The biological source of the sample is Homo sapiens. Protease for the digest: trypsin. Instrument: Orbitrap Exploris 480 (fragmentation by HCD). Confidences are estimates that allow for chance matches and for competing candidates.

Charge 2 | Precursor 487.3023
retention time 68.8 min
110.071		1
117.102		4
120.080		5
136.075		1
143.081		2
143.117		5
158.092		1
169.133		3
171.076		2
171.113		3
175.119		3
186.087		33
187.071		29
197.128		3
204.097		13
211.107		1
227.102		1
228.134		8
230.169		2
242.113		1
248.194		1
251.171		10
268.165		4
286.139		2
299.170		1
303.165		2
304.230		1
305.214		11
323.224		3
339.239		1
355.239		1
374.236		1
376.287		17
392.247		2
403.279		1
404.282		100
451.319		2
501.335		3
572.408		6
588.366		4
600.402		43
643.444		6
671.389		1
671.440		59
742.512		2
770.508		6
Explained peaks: int(VA-CO) = 143.117; int(PV-CO) = 169.133; int(VA) = 171.113; y2-H2O = 186.087; y2-NH3 = 187.071; int(PV) = 197.128; y2 = 204.097; int(VQ) = 228.134; int(PVA) = 268.165; y3-NH3 = 286.139; int(AVQ) = 299.170; y3 = 303.165; tag ion = 305.214; a1 = 376.287; b1 = 404.282; b2 = 501.335; a3 = 572.408; b3 = 600.402; a4 = 643.444; b4 = 671.440; a5 = 742.512; b5 = 770.508
Best candidate: [TMTpro]-VPVAVQG
Posterior probability: 0.95
Mods: a TMTpro tag on the N-terminus; Elemental formula: C38[13C]7H77N9[15N]2O12; Theoretical neutral mass: 972.5929 Da; Precursor error: -2.9 ppm; Intensity explained: 86%; Bond coverage: 5 of 6; Protein: Complement C3 (C3, P01024); Position in protein: 387-393; Species: Homo sapiens; Neutral mass: 972.590 Da; Peptide ends: one end was not made by the enzyme